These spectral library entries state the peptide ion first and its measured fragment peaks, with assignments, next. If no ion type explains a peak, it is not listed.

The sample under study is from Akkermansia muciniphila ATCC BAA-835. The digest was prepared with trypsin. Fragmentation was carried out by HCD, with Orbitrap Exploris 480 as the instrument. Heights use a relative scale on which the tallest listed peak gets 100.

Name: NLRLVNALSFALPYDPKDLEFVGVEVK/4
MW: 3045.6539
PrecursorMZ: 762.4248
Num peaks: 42
120.08 65 F immonium
129.10 29 y1-H2O
136.08 11 Y immonium
147.11 10 y1
157.13 10 int AL-CO
185.13 10 int AL
207.11 10 int SF-CO
226.16 8 int PK
235.11 9 int SF
246.18 11 y2
304.17 12 int FVG
306.14 22 int SFA
355.72 8 b6^2
375.23 8 y3
376.15 37 int PYD
382.73 7 b7-NH3^2
391.24 18 b7^2
482.29 21 b9-H2O^2
489.24 7 int LPYD
491.30 14 b9^2
531.32 15 y5
555.83 13 b10-H2O^2
596.39 7 b5
600.35 7 b11^2
680.38 40 y12^2
710.43 16 b6
777.46 8 y7
781.47 46 b7
867.95 100 y15^2
894.55 18 b8
906.50 8 y8
924.49 24 y16^2
960.02 17 y17^2
960.51 21 y17^2 M+1
963.58 32 b9-H2O
981.58 20 b9
1033.55 7 y18^2
1034.06 12 y18^2 M+1
1077.07 16 y19^2
1134.61 10 y10
1199.69 15 b11
1359.75 28 y12
Confidence: 99%

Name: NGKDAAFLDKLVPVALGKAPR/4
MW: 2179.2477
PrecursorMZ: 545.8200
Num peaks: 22
120.08 23 F immonium
175.12 12 y1
264.67 15 y5^2
321.21 19 y6^2
343.21 21 y3
356.73 11 y7^2
454.79 56 y9^2
471.31 17 y4
504.32 17 y10^2
528.33 100 y5
541.56 16 parent-NH3^4
541.81 16 parent-NH3^4 M+1
557.27 17 b6
560.87 9 y11^2
587.32 14 b11^2
627.71 18 y18^3
636.85 34 b12^2
641.41 32 y6
712.45 36 y7
734.91 9 b14^2
908.57 44 y9
932.45 10 b9
Confidence: 99%

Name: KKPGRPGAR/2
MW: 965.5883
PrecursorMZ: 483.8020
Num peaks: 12
175.12 17 y1
257.20 13 b2
355.71 100 y7^2
400.23 24 y4
411.24 10 y8-NH3^2
419.75 29 y8^2
474.79 17 parent-H2O^2
475.29 55 parent-NH3^2
567.38 14 b5
693.38 70 y7-NH3
710.41 83 y7
792.48 12 b8
Confidence: 99%

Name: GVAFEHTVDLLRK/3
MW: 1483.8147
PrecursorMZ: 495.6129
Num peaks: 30
110.07 12 H immonium
120.08 9 F immonium
129.10 100 a2
130.09 3 y1-NH3
143.12 3 int VA-CO
147.11 5 y1
157.10 21 b2
171.11 3 int VA
191.12 8 int AF-CO
219.11 4 int AF
228.13 3 b3
267.11 4 int EH
375.20 3 b4
416.30 4 y3
482.29 10 y8-H2O^2
485.21 4 int AFEH
491.30 18 y8^2
529.38 9 y4
546.81 9 y9-H2O^2
555.82 10 y9^2
591.81 6 b11^2
620.35 4 y10-H2O^2
629.35 16 y10^2
644.41 11 y5
655.86 16 y11-H2O^2
664.87 53 y11^2
743.48 13 y6
844.53 19 y7
981.58 6 y8
1110.62 3 y9
Confidence: 99%

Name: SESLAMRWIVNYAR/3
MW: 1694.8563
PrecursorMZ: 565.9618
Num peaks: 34
102.05 2 E immonium
136.08 2 Y immonium
159.09 1 W immonium
173.13 4 int SL-CO
175.12 5 y1
189.09 31 a2
199.07 1 b2-H2O
201.12 2 int SL
217.08 19 b2
229.13 1 y2-NH3
246.16 1 y2
272.16 1 int SLA
286.10 6 b3-H2O
304.11 5 b3
399.19 2 b4-H2O
409.22 2 y3
506.23 1 y4-NH3
523.26 8 y4
539.30 3 y8^2
604.82 13 y9^2
622.33 12 y5
631.83 2 y10-NH3^2
640.34 34 y10^2
696.88 19 y11^2
731.39 3 y12-H2O^2
731.89 3 y12-NH3^2
735.42 3 y6
740.40 100 y12^2
775.38 2 b7
795.91 4 y13-H2O^2
804.92 4 y13^2
921.49 4 y7
961.46 2 b8
1262.64 1 y10-NH3
Confidence: 99%

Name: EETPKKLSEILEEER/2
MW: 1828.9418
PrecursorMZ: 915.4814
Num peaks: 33
175.12 13 y1
226.15 26 int PK
259.09 5 b2
304.16 12 y2
327.20 4 int TPK
354.25 7 int PKK
433.20 6 y3
562.25 5 y4
623.34 7 y10^2
675.33 6 y5
687.39 5 y11^2
695.37 5 b6-H2O
713.39 9 b6
735.91 48 y12^2
736.41 48 y12^2 M+1
755.38 3 b13-NH3^2
777.93 3 y13-NH3^2
786.44 26 y13^2
786.94 28 y13^2 M+1
788.41 7 y6
808.46 5 b7-H2O
826.46 7 b7
850.95 6 y14^2
906.48 66 parent-H2O^2
906.97 100 parent-NH3^2
917.45 7 y7
1004.49 30 y8
1042.53 3 b9
1117.57 37 y9
1245.67 20 y10
1373.75 3 y11
1374.76 4 y11 M+1
1470.80 7 y12
Confidence: 99%